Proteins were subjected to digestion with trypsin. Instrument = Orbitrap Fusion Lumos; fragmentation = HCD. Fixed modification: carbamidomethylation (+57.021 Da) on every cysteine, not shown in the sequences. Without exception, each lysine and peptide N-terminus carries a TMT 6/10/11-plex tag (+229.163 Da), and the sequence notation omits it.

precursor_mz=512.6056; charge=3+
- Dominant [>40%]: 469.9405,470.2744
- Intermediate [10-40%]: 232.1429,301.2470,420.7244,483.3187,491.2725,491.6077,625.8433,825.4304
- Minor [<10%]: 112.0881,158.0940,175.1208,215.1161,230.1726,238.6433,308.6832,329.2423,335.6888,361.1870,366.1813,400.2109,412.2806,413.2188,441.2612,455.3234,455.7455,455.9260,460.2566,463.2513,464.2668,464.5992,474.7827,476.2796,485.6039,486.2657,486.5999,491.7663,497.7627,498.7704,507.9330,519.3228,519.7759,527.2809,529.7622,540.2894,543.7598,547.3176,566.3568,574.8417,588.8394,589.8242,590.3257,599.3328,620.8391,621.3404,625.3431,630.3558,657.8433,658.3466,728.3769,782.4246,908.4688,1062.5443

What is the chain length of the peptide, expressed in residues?
11 residues in total.

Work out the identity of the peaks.
112.0881  imm(R-NH3)
158.0940  y1-NH3
175.1208  y1
215.1161  y2-NH3
230.1726  tag ion
232.1429  y2
301.2470  a1
308.6832  y5²⁺
329.2423  b1
361.1870  y3
412.2806  b2-CH4SO
413.2188  y7-NH3²⁺
460.2566  y4
476.2796  b2
483.3187  b3-CH4SO
491.2725  precursor-CH4SO³⁺
491.6077  precursor-CH4SO³⁺+i
519.3228  a3
547.3176  b3
599.3328  y5-NH3
630.3558  b4-CH4SO
728.3769  y6-NH3
825.4304  y7-NH3

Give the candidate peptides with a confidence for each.
- VM[+15.9949]AM[+15.9949]PERVEGR (99%)

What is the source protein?
Electron transfer flavoprotein alpha/beta-subunit (Dhaf_2775, B8FX80), residues 257 to 267.

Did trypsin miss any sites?
Yes: after R7 (1 in all).

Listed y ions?
y1, y2, y3, y4 and y5.